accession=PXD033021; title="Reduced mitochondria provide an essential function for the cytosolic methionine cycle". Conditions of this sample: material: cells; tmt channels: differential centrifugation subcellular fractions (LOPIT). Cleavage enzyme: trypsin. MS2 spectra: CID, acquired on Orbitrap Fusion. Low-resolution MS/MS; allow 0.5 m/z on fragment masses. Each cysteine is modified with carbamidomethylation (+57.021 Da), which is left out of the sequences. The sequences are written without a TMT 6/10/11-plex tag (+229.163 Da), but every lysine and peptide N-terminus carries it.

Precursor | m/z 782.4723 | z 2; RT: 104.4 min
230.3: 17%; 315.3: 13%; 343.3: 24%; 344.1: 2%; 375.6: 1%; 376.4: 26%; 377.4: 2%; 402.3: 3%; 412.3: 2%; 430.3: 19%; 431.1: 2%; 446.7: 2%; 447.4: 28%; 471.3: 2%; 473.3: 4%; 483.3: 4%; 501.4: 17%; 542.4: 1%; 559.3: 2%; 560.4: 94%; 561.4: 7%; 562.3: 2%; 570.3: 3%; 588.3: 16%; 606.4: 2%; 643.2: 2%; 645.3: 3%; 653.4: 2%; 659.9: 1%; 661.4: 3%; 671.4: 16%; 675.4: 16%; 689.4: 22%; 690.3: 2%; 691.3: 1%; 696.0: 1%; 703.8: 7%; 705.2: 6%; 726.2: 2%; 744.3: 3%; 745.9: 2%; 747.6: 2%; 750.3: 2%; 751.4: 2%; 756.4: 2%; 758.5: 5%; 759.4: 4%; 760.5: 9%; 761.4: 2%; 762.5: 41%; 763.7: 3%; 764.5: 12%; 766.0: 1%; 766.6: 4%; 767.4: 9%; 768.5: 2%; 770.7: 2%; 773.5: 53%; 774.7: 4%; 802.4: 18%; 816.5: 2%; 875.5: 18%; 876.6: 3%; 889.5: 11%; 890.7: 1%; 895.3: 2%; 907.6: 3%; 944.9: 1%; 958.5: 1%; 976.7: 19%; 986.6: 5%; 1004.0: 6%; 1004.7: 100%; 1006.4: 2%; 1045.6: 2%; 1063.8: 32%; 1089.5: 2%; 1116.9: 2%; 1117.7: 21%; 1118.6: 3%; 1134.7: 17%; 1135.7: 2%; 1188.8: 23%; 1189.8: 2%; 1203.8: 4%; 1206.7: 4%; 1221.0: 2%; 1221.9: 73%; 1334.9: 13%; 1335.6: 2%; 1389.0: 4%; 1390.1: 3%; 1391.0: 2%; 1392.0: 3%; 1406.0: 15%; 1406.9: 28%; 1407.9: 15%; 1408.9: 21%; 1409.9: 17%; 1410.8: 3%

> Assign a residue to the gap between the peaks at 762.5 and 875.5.
Delta = 113.0; match: leucine or isoleucine (L/I) (residue mass 113.1).

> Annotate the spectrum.
* 1004.7 = b8+
* 560.4 = y3+
* 1221.9 = y10+
* 773.5 = precursor-H2O++
* 762.5 = y5+
* 1063.8 = y8+
* 447.4 = y2+
* 376.4 = y1+
* 343.3 = b1+
* 1188.8 = b10+
* 689.4 = b5+
* 1117.7 = b9+
* 976.7 = y7+
* 430.3 = b2+
* 875.5 = y6+
* 802.4 = b6+
* 501.4 = b3+
* 1134.7 = y9+
* 588.3 = b4+
* 671.4 = b5-H2O+
* 675.4 = y4+
* 315.3 = a1+
* 889.5 = b7+
* 561.4 = y3+ iso1
* 986.6 = b8-H2O+
* 473.3 = a3+
* 1203.8 = y10-H2O+
* 483.3 = b3-H2O+
* 570.3 = b4-H2O+
* 661.4 = a5+
* 1118.6 = b9+ iso1
* 876.6 = y6+ iso1
* 402.3 = a2+
* 1189.8 = b10+ iso1
* 1135.7 = y9+ iso1
* 377.4 = y1+ iso1
* 690.3 = b5+ iso1
* 431.1 = b2+ iso1
* 890.7 = b7+ iso1

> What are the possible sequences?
{"ISASTLSDIAK": "99%"}